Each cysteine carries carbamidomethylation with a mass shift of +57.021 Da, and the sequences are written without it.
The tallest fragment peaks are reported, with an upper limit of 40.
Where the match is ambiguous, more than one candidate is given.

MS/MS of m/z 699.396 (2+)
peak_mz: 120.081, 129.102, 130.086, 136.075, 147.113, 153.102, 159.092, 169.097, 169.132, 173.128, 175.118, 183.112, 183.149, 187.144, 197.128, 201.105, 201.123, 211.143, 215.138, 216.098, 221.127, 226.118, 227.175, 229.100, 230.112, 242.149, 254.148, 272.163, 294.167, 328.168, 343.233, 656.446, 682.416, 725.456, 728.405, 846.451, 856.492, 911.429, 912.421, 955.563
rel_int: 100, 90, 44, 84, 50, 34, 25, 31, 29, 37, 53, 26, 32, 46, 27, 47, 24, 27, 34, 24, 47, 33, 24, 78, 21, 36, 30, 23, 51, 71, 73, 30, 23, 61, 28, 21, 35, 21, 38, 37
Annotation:
- y1-H2O, 129.102
- y1-NH3, 130.086
- y1, 147.113
- a2, 187.144
- b2-H2O, 197.128
- b2, 215.138
- int. PMV, 328.168
- y3, 343.233
- y7, 725.456
- y8, 856.492
- y9, 955.563
Best match: LTPMVMPVSVPVK (secure)
Share of listed intensity explained: 34%; From protein: Transcriptional-regulating factor 1 (Trerf1, Q8BXJ2); Protein positions: 585-597; Taxon: Mus musculus; Measured neutral mass: 1396.777 Da; Order not fixed by the main ion series: L1-T2, P3-M4, P7-V10, P11-V12

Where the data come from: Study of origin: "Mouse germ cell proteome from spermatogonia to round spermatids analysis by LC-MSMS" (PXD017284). This sample is of Mus musculus origin. Conditions of this sample: material: male germ cells; fraction: fraction 5. Enzyme used for proteolysis: trypsin. Setup: Q Exactive HF, HCD.